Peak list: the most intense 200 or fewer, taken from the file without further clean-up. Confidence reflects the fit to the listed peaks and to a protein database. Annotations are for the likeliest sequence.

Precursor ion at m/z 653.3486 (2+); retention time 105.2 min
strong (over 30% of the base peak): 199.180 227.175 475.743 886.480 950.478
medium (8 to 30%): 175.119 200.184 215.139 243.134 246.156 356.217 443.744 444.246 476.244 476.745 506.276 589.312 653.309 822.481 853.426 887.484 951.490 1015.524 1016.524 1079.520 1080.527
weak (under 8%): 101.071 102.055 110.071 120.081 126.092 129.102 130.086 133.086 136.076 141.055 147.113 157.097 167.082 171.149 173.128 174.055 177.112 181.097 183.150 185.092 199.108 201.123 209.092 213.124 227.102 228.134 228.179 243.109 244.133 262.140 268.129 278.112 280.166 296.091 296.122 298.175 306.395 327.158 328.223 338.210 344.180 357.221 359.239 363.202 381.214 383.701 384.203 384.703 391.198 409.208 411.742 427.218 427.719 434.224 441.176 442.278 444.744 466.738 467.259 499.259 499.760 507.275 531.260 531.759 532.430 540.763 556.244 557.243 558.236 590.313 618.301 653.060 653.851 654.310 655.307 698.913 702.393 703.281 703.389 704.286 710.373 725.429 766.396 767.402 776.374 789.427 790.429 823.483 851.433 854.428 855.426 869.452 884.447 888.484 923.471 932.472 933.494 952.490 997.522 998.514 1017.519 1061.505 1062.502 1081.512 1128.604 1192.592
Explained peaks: no assignments
Leading candidate: no reliable match

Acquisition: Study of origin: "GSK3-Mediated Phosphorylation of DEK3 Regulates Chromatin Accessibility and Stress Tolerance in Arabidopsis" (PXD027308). Source species: Arabidopsis thaliana. Conditions of this sample: material: seedling nuclei; time: 10 days old; genotype: DEK3-GFP wild type; treatment: GFP immunoprecipitation; extract: anti-GFP pull-down of cross-linked nuclear extract. The sample was digested using trypsin. These are HCD spectra acquired on Q Exactive.